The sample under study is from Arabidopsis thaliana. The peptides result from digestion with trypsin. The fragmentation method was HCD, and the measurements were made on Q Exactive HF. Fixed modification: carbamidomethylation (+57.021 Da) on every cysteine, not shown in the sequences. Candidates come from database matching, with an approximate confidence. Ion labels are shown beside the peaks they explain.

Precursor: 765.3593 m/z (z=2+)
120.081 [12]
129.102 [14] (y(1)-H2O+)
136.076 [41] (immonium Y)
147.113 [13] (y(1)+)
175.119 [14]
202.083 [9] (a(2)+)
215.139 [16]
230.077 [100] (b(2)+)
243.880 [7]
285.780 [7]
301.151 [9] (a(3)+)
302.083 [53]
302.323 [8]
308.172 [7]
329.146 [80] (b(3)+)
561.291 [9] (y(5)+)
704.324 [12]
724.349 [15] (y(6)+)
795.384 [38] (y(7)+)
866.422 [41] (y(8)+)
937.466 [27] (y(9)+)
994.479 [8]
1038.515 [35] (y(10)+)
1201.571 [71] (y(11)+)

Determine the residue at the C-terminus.
The residue is lysine (K).

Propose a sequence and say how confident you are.
NDVYTAAAYGDLEK
P(correct): 99%
Competing matches: n/a

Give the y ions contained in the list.
y1, y5, y6, y7, y8, y9, y10 and y11.